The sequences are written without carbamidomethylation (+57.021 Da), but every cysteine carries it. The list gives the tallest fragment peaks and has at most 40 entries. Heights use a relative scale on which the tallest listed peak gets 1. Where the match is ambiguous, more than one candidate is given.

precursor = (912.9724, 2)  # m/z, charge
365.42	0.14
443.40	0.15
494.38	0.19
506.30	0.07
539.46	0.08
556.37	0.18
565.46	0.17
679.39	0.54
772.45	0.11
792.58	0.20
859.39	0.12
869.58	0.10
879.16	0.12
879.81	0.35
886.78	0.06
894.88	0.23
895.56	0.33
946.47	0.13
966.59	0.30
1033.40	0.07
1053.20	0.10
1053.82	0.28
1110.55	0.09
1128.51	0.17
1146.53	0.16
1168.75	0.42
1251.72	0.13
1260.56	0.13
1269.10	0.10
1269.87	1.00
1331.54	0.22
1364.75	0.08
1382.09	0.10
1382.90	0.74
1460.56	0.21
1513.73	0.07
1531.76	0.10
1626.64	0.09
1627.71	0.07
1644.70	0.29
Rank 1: SQNIITDSSSLNAEAIR[Label:13C(6)]
How sure: almost certain
Alternative assignments: n/a
Elemental formula: C68[13C]6H127N23O30
Error: -1.0 ppm
Matched intensity: 83%
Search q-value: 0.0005
Protein match: Spectrin beta chain, non-erythrocytic 1 (Sptbn1, Q62261)
Protein positions: 1548-1564
Annotated peaks:
365.42	y3
443.40	b4
494.38	y4
539.46	b5-NH3
556.37	b5
565.46	y5
679.39	y6
772.45	b7
792.58	y7
859.39	b8
869.58	y16²⁺
879.81	y8
946.47	b9
966.59	y9
1033.40	b10
1053.82	y10
1128.51	b11-H2O
1146.53	b11
1168.75	y11
1251.72	y12-H2O
1260.56	b12
1269.87	y12
1331.54	b13
1364.75	y13-H2O
1382.90	y13
1460.56	b14
1513.73	b15-H2O
1531.76	b15
1644.70	b16

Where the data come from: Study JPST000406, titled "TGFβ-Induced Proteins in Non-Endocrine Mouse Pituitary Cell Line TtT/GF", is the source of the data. organism=Mus musculus. Conditions of this sample: strain: TtT/GF; material: cultured cells; silac mix: vehicle (light) and SB431542 TGFβ receptor I inhibitor (heavy); fraction: fraction 4. enzyme=trypsin. Data acquired on LTQ Orbitrap. Fragment m/z values are accurate only to about 0.5.